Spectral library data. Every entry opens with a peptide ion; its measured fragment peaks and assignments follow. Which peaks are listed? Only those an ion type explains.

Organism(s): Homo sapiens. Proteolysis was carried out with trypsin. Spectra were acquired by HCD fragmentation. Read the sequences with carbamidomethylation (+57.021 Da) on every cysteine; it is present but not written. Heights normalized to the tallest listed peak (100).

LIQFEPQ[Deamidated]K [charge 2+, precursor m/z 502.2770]
147.113 2.7 (y1)
199.181 78.3 (a2)
227.104 1.2 (EP internal)
227.176 30.8 (b2)
242.151 2.6 (IQ internal)
355.235 7.0 (b3)
373.209 30.4 (y3)
380.188 13.0 (y6-H2O²⁺)
389.194 10.8 (y6²⁺)
445.737 6.7 (y7²⁺)
484.241 3.0 (y4-H2O)
649.320 28.6 (y5)
759.370 13.4 (y6-H2O)
760.355 30.7 (y6-NH3)
777.379 100.0 (y6)
890.465 11.8 (y7)
Certainty: 99%